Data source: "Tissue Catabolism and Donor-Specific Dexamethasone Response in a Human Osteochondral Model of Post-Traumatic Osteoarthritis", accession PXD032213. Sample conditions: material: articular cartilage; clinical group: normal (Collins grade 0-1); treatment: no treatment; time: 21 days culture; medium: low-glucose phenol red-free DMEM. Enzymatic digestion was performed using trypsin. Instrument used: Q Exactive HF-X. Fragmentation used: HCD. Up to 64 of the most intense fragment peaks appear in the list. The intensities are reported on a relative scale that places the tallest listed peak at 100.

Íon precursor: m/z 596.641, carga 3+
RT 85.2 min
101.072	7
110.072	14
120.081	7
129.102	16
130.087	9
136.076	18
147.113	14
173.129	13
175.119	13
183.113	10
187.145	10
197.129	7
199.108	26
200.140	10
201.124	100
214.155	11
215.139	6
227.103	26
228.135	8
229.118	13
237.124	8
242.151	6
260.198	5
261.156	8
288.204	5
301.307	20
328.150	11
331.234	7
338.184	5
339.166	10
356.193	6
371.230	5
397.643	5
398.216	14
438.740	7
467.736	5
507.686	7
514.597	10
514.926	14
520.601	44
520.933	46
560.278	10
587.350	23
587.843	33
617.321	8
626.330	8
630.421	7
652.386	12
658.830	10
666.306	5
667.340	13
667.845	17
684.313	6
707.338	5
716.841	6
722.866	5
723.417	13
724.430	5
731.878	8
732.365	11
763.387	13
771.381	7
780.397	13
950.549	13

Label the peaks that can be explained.
Imm-H (110.072), y1-18 (129.102), y1-17 (130.087), y1 (147.113), a2 (201.124), b2 (229.118), y2 (261.156), internal PET (328.150), y3 (398.216), y7^2+ (438.740), y13^3+ (520.601), y13^3+ iso1 (520.933), y9^2+ (560.278), y5 (626.330), y11-17^2+ (658.830), y12-18^2+ (722.866), y12^2+ (731.878), y6 (763.387), y13^2+ (780.397)

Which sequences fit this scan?
DLPETLNELHLDHNK - secure, 99%